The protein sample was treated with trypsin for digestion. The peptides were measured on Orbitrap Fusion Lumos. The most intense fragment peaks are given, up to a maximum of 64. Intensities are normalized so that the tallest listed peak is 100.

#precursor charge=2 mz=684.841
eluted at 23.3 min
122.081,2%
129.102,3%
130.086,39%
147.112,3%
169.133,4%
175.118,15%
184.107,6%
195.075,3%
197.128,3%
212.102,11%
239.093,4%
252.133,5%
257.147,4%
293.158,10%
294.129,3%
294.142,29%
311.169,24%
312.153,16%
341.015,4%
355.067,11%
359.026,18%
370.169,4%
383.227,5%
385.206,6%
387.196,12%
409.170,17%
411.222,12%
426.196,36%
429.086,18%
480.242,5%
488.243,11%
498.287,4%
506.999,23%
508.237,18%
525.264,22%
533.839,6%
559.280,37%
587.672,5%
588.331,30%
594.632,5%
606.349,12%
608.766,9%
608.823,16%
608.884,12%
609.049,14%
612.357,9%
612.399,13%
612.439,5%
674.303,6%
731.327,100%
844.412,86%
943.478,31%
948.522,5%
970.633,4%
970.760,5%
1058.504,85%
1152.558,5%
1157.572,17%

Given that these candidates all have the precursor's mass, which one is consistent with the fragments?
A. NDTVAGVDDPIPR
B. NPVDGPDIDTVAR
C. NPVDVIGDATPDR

NPVDVIGDATPDR (C). Matched b and y fragment ions: 1 for A, 7 for B and 14 for C.

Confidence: 99%
Fragment ions:
731.327: y(7)
844.412: y(8)
1058.504: y(10)
559.280: y(5)
426.196: b(4)
943.478: y(9)
294.142: b(3)-17
311.169: b(3)
525.264: b(5)
508.237: b(5)-17
409.170: b(4)-17
1157.572: y(11)
312.153: int PVD
175.118: y(1)
411.222: int PVDV
387.196: y(3)
488.243: y(4)
212.102: b(2)
293.158: b(3)-18
385.206: int DVIG
674.303: y(6)
184.107: a(2)
169.133: int PV-28
370.169: y(3)-17
195.075: b(2)-17
197.128: int PV